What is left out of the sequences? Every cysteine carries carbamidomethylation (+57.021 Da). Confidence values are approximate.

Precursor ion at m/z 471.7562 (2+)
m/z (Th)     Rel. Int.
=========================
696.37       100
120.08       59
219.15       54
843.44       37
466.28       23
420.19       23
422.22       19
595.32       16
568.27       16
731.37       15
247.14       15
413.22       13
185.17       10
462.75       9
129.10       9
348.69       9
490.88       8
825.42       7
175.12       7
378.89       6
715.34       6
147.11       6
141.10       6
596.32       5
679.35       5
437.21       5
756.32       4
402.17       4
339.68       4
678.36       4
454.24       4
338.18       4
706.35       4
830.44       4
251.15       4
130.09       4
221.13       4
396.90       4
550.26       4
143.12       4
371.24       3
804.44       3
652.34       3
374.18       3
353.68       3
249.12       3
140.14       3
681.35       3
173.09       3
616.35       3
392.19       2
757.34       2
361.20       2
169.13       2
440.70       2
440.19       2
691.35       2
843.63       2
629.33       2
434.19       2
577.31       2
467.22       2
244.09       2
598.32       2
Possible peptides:
1. VFTEYRK 0.99
Mods: none | Calculated monoisotopic mass: 941.4971 Da | Precursor mass error: +0.8 ppm | Intensity explained: 67% | Order not fixed by the main ion series: Y5-R6
Annotated peaks:
* 147.11 = y1
* 466.28 = y3
* 595.32 = y4
* 696.37 = y5
* 348.69 = y5(2+)
* 843.44 = y6
* 422.22 = y6(2+)
* 247.14 = b2
* 129.10 = y1-H2O
* 130.09 = y1-NH3
* 577.31 = y4-H2O
* 678.36 = y5-H2O
* 679.35 = y5-NH3
* 339.68 = y5-H2O(2+)
* 825.42 = y6-H2O
* 413.22 = y6-H2O(2+)
* 219.15 = a2
* 462.75 = precursor-H2O(2+)
* 221.13 = internal FT-CO
* 249.12 = internal FT
* 550.26 = internal TEYR
* 120.08 = imm. F

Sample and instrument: Proteins were subjected to digestion with trypsin. Instrument: LTQ Orbitrap Elite, HCD.